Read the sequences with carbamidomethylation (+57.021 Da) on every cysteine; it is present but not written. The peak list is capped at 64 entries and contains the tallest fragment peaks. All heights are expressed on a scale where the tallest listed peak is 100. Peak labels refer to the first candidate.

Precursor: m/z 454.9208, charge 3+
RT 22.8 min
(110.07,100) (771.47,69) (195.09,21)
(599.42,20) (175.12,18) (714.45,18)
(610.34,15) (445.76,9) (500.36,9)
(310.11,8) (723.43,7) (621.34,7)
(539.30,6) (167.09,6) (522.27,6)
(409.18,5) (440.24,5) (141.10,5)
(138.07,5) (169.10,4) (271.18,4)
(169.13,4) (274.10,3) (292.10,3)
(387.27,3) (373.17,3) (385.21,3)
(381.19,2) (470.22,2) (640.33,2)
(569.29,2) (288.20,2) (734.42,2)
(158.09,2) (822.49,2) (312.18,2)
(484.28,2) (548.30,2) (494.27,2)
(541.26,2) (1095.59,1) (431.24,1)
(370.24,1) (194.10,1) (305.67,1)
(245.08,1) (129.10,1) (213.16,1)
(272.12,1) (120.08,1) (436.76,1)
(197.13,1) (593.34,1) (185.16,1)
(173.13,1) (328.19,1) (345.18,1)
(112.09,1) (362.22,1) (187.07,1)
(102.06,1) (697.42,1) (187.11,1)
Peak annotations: 110.07 = H immonium | 175.12 = y1 | 610.34 = y5 | 723.43 = y6 | 539.30 = y4 | 440.24 = y3 | 141.10 = a2 | 169.10 = b2 | 169.13 = internal PV-CO | 274.10 = internal SGE | 373.17 = internal VSGE | 470.22 = internal PVSGE | 640.33 = b7 | 569.29 = internal PVSGEV | 158.09 = y1-NH3 | 822.49 = y7 | 312.18 = y2 | 548.30 = y10²⁺ | 541.26 = b6 | 1095.59 = y10 | 431.24 = y12³⁺ | 305.67 = y5²⁺ | 213.16 = internal VI | 197.13 = internal PV | 185.16 = internal VI-CO | 112.09 = R-NH3 immonium | 362.22 = y6²⁺ | 187.07 = internal GE | 102.06 = E immonium | 187.11 = internal VS
Best hit: APVSGEVIAVQHR (prob. 99%)
Mods: none; Precursor error: -0.7 ppm; Backbone bonds with an ion: 10 of 12; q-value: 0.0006; Observed mass: 1361.741 Da; Stretches of unproven order: S4-E6

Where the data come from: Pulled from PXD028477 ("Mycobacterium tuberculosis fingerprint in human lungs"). Species listed for the study: Homo sapiens and Mycobacterium tuberculosis H37Rv. The digestion used trypsin. What were the spectra measured on? Q Exactive HF-X.